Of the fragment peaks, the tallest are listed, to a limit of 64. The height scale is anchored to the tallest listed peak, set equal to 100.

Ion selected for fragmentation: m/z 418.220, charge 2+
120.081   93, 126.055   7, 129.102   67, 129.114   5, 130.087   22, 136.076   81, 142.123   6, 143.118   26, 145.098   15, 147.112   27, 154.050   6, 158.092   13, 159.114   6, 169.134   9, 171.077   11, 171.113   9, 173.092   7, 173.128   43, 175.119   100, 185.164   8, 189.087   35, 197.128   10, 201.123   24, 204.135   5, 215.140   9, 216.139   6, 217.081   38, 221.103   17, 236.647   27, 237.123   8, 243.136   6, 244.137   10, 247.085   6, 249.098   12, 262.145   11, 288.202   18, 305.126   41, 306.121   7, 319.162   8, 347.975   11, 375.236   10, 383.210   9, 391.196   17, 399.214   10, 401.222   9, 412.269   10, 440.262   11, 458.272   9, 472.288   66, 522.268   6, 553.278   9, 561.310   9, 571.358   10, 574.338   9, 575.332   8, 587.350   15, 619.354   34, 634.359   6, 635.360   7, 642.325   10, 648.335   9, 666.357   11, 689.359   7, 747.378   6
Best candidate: SEFPVTR - 90%
PTMs: none
Intensity explained: 36%
Cleavages seen: 4 of 6
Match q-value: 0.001
Taxon: Arabidopsis thaliana
Precursor neutral mass: 834.425 Da
Assignments: {"y1": 175.119, "imm. F": 120.081, "y4": 472.288, "b2": 217.081, "a2": 189.087, "y5": 619.354, "y4 2+": 236.647, "y1-NH3": 158.092, "y3": 375.236, "imm. R": 129.114}

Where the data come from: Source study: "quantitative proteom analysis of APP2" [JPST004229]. Sample origin: Arabidopsis thaliana. Enzyme used for proteolysis: trypsin. Mass spectrometer Orbitrap Exploris 480, fragmentation HCD.